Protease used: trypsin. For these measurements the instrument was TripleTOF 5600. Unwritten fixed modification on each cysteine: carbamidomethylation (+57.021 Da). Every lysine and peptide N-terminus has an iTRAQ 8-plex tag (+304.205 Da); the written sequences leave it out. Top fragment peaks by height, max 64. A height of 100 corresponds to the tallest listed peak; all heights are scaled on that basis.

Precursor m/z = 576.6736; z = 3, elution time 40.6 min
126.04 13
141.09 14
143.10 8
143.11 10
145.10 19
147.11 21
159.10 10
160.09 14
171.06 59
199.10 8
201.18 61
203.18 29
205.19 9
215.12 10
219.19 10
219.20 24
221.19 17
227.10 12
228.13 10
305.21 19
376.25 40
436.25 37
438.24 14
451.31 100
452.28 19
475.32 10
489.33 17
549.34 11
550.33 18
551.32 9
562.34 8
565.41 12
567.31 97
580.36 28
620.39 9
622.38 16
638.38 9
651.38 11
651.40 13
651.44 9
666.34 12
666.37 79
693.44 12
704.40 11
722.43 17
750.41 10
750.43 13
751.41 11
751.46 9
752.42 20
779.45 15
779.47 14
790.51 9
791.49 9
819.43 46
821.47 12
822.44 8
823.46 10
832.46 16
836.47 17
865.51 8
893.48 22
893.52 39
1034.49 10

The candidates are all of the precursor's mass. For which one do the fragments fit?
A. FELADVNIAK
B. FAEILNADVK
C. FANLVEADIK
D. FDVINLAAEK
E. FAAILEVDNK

D. How many b and y ions match? 2 for A, 2 for B, 2 for C, 9 for D and 3 for E.

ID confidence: firm, 99%
Interpreted peaks: 451.31 (y1), 580.36 (y2), 651.40 (y3), 722.43 (y4), 452.28 (b1), 567.31 (b2), 666.37 (b3), 779.47 (b4), 893.52 (b5), 562.34 (y2-H2O), 638.38 (a3), 865.51 (a5)